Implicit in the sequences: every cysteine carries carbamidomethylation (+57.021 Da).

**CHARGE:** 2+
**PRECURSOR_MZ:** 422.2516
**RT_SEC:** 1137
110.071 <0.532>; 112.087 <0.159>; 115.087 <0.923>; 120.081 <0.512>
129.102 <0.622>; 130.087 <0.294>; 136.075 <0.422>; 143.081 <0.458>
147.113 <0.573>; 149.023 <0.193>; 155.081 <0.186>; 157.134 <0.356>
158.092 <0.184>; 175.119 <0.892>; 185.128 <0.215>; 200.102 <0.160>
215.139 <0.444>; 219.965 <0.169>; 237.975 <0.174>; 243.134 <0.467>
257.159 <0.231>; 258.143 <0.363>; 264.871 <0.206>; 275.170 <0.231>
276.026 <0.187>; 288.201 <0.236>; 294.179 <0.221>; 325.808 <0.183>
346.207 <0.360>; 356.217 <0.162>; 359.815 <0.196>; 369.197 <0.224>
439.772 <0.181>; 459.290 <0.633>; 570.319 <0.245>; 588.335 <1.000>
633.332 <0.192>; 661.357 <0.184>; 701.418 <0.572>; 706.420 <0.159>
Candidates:
1) AAIELAQK [99%]
Calculated monoisotopic mass: 842.4862 Da
Mass error: +2.9 ppm
Intensity explained: 60%
Bonds covered: 6 of 7
Residues the ladder does not order: none
Ions assigned: y1 at 147.113; y2 at 275.170; y3 at 346.207; y4 at 459.290; y5 at 588.335; y6 at 701.418; b2 at 143.081; y1-H2O at 129.102; y1-NH3 at 130.087; y2-H2O at 257.159; y2-NH3 at 258.143; y5-H2O at 570.319; a2 at 115.087; internal-AI-CO at 157.134; internal-AI at 185.128; internal-AQ at 200.102; internal-IE-CO at 215.139; internal-IE at 243.134; internal-IEL at 356.217

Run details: Proteolysis: trypsin. Tandem mass spectra were obtained on Q Exactive by means of HCD fragmentation.